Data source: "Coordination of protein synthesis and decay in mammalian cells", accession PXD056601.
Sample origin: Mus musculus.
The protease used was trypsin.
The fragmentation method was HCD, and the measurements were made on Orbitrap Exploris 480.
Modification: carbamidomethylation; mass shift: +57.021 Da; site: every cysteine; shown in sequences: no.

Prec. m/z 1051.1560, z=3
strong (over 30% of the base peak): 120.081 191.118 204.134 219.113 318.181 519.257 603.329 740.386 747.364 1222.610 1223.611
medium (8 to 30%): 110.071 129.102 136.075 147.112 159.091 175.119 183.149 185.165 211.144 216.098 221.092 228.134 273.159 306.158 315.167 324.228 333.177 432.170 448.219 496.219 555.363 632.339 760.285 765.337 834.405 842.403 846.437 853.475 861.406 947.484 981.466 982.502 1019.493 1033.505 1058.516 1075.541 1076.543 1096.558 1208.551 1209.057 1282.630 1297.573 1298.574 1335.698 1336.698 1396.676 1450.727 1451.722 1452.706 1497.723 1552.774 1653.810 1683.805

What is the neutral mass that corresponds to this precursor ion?
3150.446 Da, the result of (m/z minus 1.00728) times 3.

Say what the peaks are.
110.071 imm. H | 120.081 imm. F | 159.091 imm. W | 175.119 y1 | 191.118 a2 | 216.098 TN internal | 219.113 b2 | 228.134 NL internal | 306.158 y2 | 318.181 b3 | 603.329 y5 | 740.386 y6 | 842.403 y13²⁺ | 853.475 y7 | 981.466 y15²⁺ | 982.502 y8 | 1096.558 y9 | 1282.630 y10 | 1396.676 y11 | 1497.723 y12 | 1683.805 y13

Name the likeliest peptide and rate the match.
AFVLDECQNLMFWTNWNELHPSIMR [secure, 99%]
Further peaks fit a co-eluting peptide: YGINTTDIFQTVDLWEGK, 2+, precursor 1050.52. Ions: 147.112 y1 | 204.134 y2 | 221.092 b2 | 333.177 y3 | 448.219 b4 | 519.257 y4 | 632.339 y5 | 747.364 y6 | 765.337 b7 | 846.437 y7 | 947.484 y8 | 1075.541 y9 | 1222.610 y10 | 1335.698 y11 | 1450.727 y12